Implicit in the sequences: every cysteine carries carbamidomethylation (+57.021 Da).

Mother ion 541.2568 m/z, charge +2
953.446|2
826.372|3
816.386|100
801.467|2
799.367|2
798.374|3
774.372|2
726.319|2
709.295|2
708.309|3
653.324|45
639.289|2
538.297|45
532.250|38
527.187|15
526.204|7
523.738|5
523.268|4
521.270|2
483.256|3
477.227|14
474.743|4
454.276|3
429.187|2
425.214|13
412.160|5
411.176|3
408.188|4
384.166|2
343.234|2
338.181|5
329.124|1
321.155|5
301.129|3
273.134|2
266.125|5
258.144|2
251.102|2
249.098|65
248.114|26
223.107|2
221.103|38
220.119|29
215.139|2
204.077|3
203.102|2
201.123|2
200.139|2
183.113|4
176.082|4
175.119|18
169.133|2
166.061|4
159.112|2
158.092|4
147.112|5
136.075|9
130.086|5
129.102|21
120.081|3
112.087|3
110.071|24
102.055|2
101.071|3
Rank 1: QHYDLSYR [0.99]
PTMs: none
Molecular formula: C48H68N14O15
Calculated monoisotopic mass: 1080.4989 Da
Precursor mass error: +0.2 ppm
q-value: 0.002
Source protein: Myomesin-1 (MYOM1, P52179)
Protein's organism: Homo sapiens
Peaks accounted for:
- 175.119: y1
- 338.181: y2
- 425.214: y3
- 538.297: y4
- 653.324: y5
- 816.386: y6
- 953.446: y7
- 477.227: y7(2+)
- 266.125: b2
- 429.187: b3
- 158.092: y1-NH3
- 321.155: y2-NH3
- 408.188: y3-NH3
- 521.270: y4-NH3
- 798.374: y6-H2O
- 799.367: y6-NH3
- 248.114: b2-H2O
- 249.098: b2-NH3
- 411.176: b3-H2O
- 412.160: b3-NH3
- 526.204: b4-H2O
- 527.187: b4-NH3
- 639.289: b5-H2O
- 726.319: b6-H2O
- 101.071: a1
- 532.250: precursor-H2O(2+)
- 183.113: internal LS-H2O
- 201.123: internal LS
- 223.107: internal SY-CO
- 251.102: internal SY
- 273.134: internal HY-CO
- 301.129: internal HY
- 110.071: imm. H
- 112.087: imm. R-NH3
- 136.075: imm. Y

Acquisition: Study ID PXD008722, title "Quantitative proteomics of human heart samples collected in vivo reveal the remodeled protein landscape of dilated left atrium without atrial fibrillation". Sample species: Homo sapiens. Sample conditions: material: right atrium biopsy; clinical group: mitral valve regurgitation; fraction: 1. Cleaved with trypsin. Setup: Q Exactive, HCD.